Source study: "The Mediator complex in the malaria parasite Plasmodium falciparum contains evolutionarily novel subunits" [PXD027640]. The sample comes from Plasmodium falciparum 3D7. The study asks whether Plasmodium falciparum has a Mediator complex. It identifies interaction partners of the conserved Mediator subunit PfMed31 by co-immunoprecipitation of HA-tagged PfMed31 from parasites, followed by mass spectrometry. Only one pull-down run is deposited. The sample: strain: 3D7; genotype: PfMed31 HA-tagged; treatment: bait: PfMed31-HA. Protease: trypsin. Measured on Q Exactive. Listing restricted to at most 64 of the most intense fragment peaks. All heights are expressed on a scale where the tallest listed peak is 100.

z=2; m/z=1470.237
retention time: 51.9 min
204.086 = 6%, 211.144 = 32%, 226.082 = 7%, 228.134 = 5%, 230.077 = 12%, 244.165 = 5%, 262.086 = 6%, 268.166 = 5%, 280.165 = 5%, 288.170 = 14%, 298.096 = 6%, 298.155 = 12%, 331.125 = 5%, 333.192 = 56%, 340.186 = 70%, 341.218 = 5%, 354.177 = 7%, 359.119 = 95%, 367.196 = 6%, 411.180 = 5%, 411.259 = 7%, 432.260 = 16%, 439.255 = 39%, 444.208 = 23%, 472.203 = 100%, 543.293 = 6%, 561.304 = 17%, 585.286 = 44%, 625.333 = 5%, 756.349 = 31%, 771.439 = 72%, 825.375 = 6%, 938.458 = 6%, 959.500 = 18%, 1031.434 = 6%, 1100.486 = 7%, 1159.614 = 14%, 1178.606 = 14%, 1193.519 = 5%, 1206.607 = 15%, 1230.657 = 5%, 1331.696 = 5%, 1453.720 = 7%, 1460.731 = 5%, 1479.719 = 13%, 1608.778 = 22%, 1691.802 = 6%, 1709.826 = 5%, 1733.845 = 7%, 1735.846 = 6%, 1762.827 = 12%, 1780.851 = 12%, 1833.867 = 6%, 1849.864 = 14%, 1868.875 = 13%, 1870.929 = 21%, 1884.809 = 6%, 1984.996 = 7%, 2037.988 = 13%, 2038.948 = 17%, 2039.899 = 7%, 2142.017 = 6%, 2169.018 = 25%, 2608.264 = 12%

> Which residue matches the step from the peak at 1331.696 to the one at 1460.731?
Spacing 129.035 -> glutamate (E), residue mass 129.043.

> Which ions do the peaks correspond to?
333.19,y2 +WK
432.26,y3 +V
561.30,y4 +E
771.44,y6 +PL
959.50,y8 +GM
1159.61,y10 +SL
1230.66,y11 +A
1331.70,y12 +T
1460.73,y13 +E
1733.85,y15 +C[Carbamidomethyl]L
1870.93,y16 +H
359.12,b3 +[Acetyl]-SND
472.20,b4 +L
585.29,b5 +I
756.35,b7 +NG
1206.61,b11
1479.72,b13 +C[Carbamidomethyl]L
1608.78,b14 +E
1709.83,b15 +T
1780.85,b16 +A
2037.99,b19 +SLG
2169.02,b20 +M
543.29,y4-18
226.08,b2-18
825.38,b8-18
938.46,b9-18
1691.80,b15-18
1762.83,b16-18
1849.86,b17-18
331.13,a3
444.21,a4
211.14,int(PL)
228.13,int(IN)
230.08,int(ND)
298.10,int(HC[Carbamidomethyl])
340.19,int(PLE)
341.22,int(LIN)
411.18,int(LHC[Carbamidomethyl])
439.26,int(PLEV)
625.33,int(PLEVW)

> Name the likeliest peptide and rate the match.
[Acetyl]-SNDLINGSILHC[Carbamidomethyl]LETASLGMPLEVWK
Confidence in the match: 0.99

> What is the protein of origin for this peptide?
Citrate/oxoglutarate carrier protein, putative (PF3D7_1223800, Q8I5H9), residues 2 to 27.

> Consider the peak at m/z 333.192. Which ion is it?
The peak at m/z 333.192 is the ion y2, which here means the last 2 residues (WK), charge 1+.

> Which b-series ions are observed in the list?
b3, b4, b5, b7, b11, b13, b14, b15, b16, b19 and b20.

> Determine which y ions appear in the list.
y2, y3, y4, y6, y8, y10, y11, y12, y13, y15 and y16.